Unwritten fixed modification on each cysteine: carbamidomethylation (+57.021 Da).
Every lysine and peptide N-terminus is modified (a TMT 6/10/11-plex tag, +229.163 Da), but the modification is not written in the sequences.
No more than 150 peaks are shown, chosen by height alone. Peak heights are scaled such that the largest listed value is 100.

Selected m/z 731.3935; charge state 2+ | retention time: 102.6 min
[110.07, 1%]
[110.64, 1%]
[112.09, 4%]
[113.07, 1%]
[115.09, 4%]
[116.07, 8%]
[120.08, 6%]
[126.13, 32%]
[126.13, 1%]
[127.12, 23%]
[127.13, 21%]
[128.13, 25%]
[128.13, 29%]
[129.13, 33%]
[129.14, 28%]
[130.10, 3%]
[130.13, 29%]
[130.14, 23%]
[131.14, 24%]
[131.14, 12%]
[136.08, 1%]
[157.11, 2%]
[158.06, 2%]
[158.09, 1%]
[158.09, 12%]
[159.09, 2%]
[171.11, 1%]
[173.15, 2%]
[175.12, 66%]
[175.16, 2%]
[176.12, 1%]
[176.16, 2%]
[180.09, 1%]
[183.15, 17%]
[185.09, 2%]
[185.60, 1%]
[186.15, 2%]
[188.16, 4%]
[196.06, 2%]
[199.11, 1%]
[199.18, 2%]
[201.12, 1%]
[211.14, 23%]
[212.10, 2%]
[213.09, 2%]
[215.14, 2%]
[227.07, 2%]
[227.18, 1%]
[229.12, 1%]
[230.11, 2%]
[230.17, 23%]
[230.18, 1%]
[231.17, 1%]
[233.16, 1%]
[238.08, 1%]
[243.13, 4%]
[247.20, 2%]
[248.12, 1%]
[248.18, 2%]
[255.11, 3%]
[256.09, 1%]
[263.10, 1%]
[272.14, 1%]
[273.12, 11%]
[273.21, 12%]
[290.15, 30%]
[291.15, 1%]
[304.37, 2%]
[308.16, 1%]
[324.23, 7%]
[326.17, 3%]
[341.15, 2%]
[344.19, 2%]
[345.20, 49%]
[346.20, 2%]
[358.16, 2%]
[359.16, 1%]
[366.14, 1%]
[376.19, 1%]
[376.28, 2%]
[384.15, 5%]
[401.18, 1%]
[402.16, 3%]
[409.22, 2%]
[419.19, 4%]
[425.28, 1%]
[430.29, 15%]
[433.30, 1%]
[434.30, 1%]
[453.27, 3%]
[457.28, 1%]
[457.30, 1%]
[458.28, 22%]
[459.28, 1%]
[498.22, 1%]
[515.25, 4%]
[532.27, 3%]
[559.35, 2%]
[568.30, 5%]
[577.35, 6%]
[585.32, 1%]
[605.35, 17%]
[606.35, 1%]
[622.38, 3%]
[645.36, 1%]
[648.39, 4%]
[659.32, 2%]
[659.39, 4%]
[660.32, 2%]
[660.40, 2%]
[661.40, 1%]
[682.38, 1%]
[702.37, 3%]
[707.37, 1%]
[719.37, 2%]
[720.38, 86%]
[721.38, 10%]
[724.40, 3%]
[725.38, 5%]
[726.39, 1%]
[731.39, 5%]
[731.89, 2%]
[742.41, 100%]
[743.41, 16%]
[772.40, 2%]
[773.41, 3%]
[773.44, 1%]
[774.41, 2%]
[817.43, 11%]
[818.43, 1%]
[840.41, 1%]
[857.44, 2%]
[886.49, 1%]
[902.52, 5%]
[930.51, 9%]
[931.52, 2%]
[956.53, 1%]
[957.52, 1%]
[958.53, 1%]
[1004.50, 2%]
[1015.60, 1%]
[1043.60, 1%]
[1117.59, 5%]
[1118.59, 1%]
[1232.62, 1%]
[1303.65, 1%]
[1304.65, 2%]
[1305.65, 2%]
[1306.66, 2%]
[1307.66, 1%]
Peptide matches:
  DLFDPIIEDR - 99%
Mods: only the fixed ones | Chemical formula: C63[13C]4H105N14[15N]O21 | Precursor error: +0.7 ppm | Explained intensity: 86% | Bonds covered: 9 of 9 | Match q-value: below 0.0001 | Source protein: Creatine kinase B-type (CKB, P12277) | Position in protein: 87-96 | Measured neutral mass: 1460.772 Da | Residues the ladder does not order: none
Matched peaks: 742.41 y6, 720.38 b4, 175.12 y1, 345.20 b1, 129.13 reporter, 126.13 reporter, 290.15 y2, 128.13 reporter, 130.13 reporter, 129.14 reporter, 128.13 reporter, 131.14 reporter, 230.17 cleaved tag, 127.12 reporter, 130.14 reporter, 211.14 PI internal, 458.28 b2, 127.13 reporter, 183.15 PI-CO internal, 605.35 b3, 743.41 y6 isotope, 430.29 a2, 158.09 y1-NH3, 131.14 reporter, 273.12 y2-NH3, 817.43 b5, 721.38 b4 isotope, 930.51 b6, 324.23 PII internal, 577.35 a3, 120.08 imm(F), 725.38 y6-NH3, 902.52 a6, 1117.59 y9, 731.39 p^2, 568.30 PIIED internal, 112.09 imm(R-NH3), 243.13 IE internal, 515.25 y4-NH3, 419.19 y3, 724.40 y6-H2O, 702.37 b4-H2O, 453.27 PIIE internal, 326.17 DPI internal, 532.27 y4, 402.16 y3-NH3, 358.16 IED internal, 157.11 y1-H2O, 731.89 p^2 isotope, 213.09 DP internal, 185.09 DP-CO internal, 199.18 II-CO internal, 215.14 IE-CO internal, 857.44 y7, 931.52 b6 isotope, 1004.50 y8, 346.20 b1 isotope, 401.18 y3-H2O, 176.12 y1 isotope, 1043.60 b7, 1118.59 y9 isotope, 376.19 LFD internal, 227.18 II internal, 606.35 b3 isotope, 272.14 y2-H2O, 818.43 b5 isotope, 645.36 y5, 231.17 cleaved tag isotope, 1015.60 a7, 263.10 FD internal, 726.39 y6-NH3 isotope, 459.28 b2 isotope, 840.41 y7-NH3, 291.15 y2 isotope, 126.13 reporter

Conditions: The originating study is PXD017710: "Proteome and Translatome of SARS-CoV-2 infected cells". The sample was sourced from Homo sapiens. Conditions of this sample: run type: fraction series; material: cells; fraction: 3. The digestion used trypsin. Tandem mass spectra were obtained on Q Exactive HF by means of HCD fragmentation.